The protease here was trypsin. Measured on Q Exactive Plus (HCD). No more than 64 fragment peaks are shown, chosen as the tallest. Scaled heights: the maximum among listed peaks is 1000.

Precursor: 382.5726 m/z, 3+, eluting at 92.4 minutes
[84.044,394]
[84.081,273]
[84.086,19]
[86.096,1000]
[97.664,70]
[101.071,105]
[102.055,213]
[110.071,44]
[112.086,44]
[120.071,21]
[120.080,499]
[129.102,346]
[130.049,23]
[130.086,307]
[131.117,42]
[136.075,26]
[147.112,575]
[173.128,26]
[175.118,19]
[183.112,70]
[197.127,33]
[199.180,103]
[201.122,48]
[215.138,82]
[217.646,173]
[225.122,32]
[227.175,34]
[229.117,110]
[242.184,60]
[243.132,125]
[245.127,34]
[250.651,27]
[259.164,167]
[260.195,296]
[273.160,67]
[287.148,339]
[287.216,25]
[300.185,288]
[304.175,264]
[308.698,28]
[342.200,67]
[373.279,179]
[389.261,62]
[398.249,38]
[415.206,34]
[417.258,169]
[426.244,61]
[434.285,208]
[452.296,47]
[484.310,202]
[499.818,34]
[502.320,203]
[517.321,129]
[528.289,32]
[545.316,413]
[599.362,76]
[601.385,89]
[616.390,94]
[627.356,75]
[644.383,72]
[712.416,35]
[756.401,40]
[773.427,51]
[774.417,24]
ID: FRLQVELLK 0.99
Calculated monoisotopic mass: 1144.6968 Da; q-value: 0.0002; Precursor neutral mass: 1144.696 Da
Assignments:
84.044 → imm. E-H2O
84.081 → imm. K-NH3
86.096 → imm. L/I
101.071 → imm. Q
102.055 → imm. E
112.086 → imm. R-NH3
120.080 → imm. F
129.102 → y1-H2O
130.086 → y1-NH3
147.112 → y1
199.180 → internal LL-CO
201.122 → internal VE-CO
215.138 → internal EL-CO
225.122 → internal EL-H2O
227.175 → internal LL
229.117 → internal VE
242.184 → y2-H2O
243.132 → internal EL
260.195 → y2
273.160 → b4++
287.148 → b2-NH3
304.175 → b2
342.200 → internal VEL
373.279 → y3
389.261 → a3
398.249 → internal RLQ
417.258 → b3
484.310 → y4-H2O
499.818 → y8++
502.320 → y4
517.321 → a4
528.289 → b4-NH3
545.316 → b4
601.385 → y5
616.390 → a5
627.356 → b5-NH3
644.383 → b5
712.416 → y6-NH3
756.401 → b6-NH3
773.427 → b6